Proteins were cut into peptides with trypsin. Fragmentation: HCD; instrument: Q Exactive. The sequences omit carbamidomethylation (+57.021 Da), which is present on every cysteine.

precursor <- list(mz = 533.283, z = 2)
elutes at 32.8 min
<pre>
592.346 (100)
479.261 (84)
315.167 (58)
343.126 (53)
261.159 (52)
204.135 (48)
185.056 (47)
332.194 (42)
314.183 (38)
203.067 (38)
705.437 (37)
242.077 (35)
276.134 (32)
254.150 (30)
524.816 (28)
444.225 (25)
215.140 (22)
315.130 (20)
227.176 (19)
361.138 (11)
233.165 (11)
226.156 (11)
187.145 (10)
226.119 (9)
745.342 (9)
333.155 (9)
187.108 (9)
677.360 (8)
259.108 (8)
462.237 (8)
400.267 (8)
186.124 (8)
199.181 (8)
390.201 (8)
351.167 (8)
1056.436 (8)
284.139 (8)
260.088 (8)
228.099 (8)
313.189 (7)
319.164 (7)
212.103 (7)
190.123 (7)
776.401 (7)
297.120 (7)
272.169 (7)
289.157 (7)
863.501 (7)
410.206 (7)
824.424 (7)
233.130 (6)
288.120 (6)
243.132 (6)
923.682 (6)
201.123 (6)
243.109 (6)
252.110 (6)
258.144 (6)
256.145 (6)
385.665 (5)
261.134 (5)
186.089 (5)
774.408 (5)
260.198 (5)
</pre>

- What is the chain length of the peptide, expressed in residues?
  Number of residues: 10.

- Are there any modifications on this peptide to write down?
  No, there is none to report.

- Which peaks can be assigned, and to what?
  b_2-18	185.056
internal QG	186.089
y_2-18	186.124
y_2-17	187.108
internal TI-28	187.145
internal IL-28	199.181
b_2	203.067
y_2	204.135
internal TI	215.140
internal IL	227.176
internal LF-28	233.165
b_3-18	242.077
b_3	260.088
internal LF	261.159
internal FQ	276.134
y_3-18	314.183
y_3-17	315.167
y_3	332.194
internal FQG	333.155
b_4-18	343.126
b_4	361.138
y_4-17	462.237
y_4	479.261
y_5	592.346
y_6	705.437
y_8	863.501

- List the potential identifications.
  1) DSGTILFQGK	99%

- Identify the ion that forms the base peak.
  m/z 592.346 is assigned as y_5, that is, the last 5 residues (LFQGK), charge 1+.

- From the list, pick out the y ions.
  y2, y3, y4, y5, y6 and y8.

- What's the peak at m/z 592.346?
  The ion at m/z 592.346 is y_5, corresponding to the last 5 residues (LFQGK), charge 1+.